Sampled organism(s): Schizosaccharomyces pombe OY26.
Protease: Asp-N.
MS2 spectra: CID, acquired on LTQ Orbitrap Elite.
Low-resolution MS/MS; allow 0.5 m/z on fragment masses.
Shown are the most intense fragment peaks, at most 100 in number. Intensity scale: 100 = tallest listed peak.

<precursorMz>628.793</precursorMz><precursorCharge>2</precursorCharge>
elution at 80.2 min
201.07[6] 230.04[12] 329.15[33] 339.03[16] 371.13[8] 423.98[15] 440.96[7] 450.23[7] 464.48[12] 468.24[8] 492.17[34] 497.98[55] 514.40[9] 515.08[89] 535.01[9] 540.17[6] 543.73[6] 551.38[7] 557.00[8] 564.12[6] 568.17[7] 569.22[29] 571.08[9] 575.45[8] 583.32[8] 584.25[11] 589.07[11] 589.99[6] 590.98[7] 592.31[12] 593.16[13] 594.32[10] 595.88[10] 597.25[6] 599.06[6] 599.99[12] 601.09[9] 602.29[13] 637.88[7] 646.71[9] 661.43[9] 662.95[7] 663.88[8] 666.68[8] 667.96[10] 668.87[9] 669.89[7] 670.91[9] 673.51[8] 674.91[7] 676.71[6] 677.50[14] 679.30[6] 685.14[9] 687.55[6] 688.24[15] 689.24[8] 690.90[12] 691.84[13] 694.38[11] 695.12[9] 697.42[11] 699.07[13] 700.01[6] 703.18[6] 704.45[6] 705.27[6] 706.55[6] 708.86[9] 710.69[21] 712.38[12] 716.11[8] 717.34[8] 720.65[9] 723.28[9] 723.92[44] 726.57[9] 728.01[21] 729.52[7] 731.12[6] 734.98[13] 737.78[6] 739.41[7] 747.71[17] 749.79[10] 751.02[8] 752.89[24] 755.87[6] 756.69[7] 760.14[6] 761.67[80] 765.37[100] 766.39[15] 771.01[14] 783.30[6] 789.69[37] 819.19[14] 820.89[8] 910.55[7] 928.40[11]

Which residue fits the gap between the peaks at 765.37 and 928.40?
Difference 163.03, in line with tyrosine (Y) (residue mass 163.06).

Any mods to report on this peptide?
No modification to report.

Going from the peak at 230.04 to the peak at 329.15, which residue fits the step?
A residue mass of 99.07, that of valine (V), matches the observed gap of 99.11.

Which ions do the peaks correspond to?
230.04,b2
329.15,b3
450.23,y4-H2O
468.24,y4
492.17,b4
569.22,y5
688.24,b6
689.24,b6 iso1
765.37,y7
766.39,y7 iso1
928.40,y8

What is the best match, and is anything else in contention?
#1 DNVYPVTGQTY - confident

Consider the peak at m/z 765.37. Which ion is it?
m/z 765.37 is y7: the last 7 residues (PVTGQTY), charge 1+.

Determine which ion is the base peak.
The signal at m/z 765.37 corresponds to y7, namely the last 7 residues (PVTGQTY), charge 1+.

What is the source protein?
Adenylosuccinate lyase (ade8, O60105), residues 230 to 240.

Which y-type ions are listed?
y4, y5, y7 and y8.